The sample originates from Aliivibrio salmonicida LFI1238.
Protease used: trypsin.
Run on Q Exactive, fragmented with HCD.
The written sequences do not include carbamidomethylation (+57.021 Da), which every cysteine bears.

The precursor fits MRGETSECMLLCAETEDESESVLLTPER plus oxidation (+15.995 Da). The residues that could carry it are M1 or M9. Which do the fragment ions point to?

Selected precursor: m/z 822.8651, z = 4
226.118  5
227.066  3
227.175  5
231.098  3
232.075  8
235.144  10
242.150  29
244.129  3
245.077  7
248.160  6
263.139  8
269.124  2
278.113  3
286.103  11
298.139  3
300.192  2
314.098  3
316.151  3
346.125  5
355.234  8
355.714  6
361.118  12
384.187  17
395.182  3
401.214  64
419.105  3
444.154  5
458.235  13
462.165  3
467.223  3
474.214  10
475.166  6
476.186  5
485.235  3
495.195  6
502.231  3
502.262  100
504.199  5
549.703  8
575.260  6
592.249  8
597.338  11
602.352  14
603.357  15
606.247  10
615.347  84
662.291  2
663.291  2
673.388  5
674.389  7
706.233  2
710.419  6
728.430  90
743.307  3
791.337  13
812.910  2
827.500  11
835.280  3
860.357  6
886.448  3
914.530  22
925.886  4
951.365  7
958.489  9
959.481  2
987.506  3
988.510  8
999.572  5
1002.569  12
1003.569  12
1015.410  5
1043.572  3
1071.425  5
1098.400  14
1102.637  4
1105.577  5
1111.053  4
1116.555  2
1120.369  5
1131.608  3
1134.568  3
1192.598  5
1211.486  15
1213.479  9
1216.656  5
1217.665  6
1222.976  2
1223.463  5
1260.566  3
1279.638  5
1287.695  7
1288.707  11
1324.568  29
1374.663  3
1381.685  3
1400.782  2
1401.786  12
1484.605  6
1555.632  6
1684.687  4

Looking at b4 at 474.214, b7 at 791.337 and b8 at 951.365, the match is with M9, not with M1. Site assignment: M9 (MRGETSECM(ox)LLCAETEDESESVLLTPER).

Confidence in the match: confident
Fragment annotation: y3 401.21, y4 502.26, y5 615.35, y6 728.43, y7 827.50, y8 914.53, y9 1043.57, y12 1374.66, b4 474.21, b5 575.26, b6 662.29, b7 791.34, b8 951.37, b8++ 476.19, b9 1098.40, b9++ 549.70, b10 1211.49, b10++ 606.25, b11 1324.57, b12 1484.61, b13 1555.63, b14 1684.69, b17++ 1015.41, y3-NH3 384.19, y4-NH3 485.24, y5-H2O 597.34, y6-H2O 710.42, y6-H2O++ 355.71, b11-CH4SO 1260.57, int ED-H2O 227.07, int LL 227.18, int ET 231.10, int CA 232.08, int ED 245.08, int ESV-H2O 298.14, int SVL 300.19, int ESV 316.15, int TED 346.13, int CAE 361.12, int CAET 462.17, int ETED 475.17